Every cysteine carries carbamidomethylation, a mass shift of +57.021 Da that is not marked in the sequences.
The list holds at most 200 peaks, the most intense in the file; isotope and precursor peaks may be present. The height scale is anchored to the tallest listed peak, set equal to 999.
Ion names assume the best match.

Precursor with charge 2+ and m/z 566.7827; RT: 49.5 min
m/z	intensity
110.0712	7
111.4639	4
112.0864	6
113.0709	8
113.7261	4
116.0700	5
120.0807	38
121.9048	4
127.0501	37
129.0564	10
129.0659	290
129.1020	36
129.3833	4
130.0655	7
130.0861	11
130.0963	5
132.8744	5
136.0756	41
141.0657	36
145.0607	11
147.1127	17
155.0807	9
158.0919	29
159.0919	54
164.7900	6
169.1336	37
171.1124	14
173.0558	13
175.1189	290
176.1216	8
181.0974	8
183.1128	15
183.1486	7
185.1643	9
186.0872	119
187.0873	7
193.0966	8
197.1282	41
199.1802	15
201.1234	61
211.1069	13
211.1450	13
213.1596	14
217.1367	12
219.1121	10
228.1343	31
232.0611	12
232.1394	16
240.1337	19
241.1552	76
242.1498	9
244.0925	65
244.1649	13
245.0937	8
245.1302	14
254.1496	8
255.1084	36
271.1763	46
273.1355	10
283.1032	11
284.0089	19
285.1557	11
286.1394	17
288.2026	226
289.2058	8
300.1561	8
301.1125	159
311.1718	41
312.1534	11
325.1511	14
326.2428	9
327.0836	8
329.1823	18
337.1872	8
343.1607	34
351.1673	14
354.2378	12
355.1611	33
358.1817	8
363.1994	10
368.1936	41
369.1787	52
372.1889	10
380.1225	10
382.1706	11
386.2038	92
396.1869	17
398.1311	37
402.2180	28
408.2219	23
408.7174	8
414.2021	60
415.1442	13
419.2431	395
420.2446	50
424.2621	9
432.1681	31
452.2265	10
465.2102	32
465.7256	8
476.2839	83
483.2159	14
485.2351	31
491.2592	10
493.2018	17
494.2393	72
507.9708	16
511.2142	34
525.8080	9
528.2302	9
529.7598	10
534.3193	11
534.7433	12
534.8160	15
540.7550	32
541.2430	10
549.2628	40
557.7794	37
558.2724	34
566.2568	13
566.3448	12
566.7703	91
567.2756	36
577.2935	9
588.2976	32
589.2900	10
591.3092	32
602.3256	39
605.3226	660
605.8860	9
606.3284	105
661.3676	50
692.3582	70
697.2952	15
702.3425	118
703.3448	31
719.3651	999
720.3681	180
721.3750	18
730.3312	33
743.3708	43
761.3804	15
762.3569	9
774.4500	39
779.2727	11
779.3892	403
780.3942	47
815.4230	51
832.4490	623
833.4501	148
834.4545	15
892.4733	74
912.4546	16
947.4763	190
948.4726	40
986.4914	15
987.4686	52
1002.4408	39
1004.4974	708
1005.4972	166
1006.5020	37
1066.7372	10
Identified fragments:
| m/z | ion |
|---|---|
| 175.1189 | y1 +R |
| 288.2026 | y2 +L |
| 419.2431 | y3 +M |
| 605.3226 | y4 +W |
| 719.3651 | y5 +N |
| 832.4490 | y6 +L |
| 947.4763 | y7 +D |
| 1004.4974 | y8 +G |
| 129.0659 | b2 +GA |
| 186.0872 | b3 +G |
| 301.1125 | b4 +D |
| 414.2021 | b5 +L |
| 271.1763 | y2-NH3 |
| 402.2180 | y3-NH3 |
| 588.2976 | y4-NH3 |
| 702.3425 | y5-NH3 |
| 815.4230 | y6-NH3 |
| 465.7256 | y7-NH3++ |
| 986.4914 | y8-H2O |
| 987.4686 | y8-NH3 |
| 494.2393 | y8-NH3++ |
| 529.7598 | y9-NH3++ |
| 283.1032 | b4-H2O |
| 396.1869 | b5-H2O |
| 511.2142 | b6-NH3 |
| 697.2952 | b7-NH3 |
| 158.0919 | a3 |
| 386.2038 | a5 |
| 557.7794 | precursor-H2O++ |
| 558.2724 | precursor-NH3++ |
| 145.0607 | internal-GD-CO |
| 173.0558 | internal-GD |
| 217.1367 | internal-ML-CO |
| 228.1343 | internal-LN |
| 244.0925 | internal-AGD |
| 245.1302 | internal-ML |
| 286.1394 | internal-GDL |
| 343.1607 | internal-DLN |
| 432.1681 | internal-NWM |
| 112.0864 | immonium R-NH3 |
| 159.0919 | immonium W |
| 176.1216 | y1 M+1 |
| 245.0937 | internal-AGD M+1 |
| 289.2058 | y2 M+1 |
| 420.2446 | y3 M+1 |
| 606.3284 | y4 M+1 |
| 703.3448 | y5-NH3 M+1 |
| 720.3681 | y5 M+1 |
| 721.3750 | y5 M+2 |
| 833.4501 | y6 M+1 |
| 834.4545 | y6 M+2 |
| 948.4726 | y7 M+1 |
| 1005.4972 | y8 M+1 |
| 1006.5020 | y8 M+2 |
Proposed sequence: GAGDLNWMLR, 0.99
Chemical formula: C49H77N15O14S
Calculated monoisotopic mass: 1131.5495 Da
Matched intensity: 71%
Cleavages seen: 8 of 9
Order not shown by the fragments: G1-A2

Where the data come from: The specimen is from Homo sapiens. The data were collected using HCD fragmentation.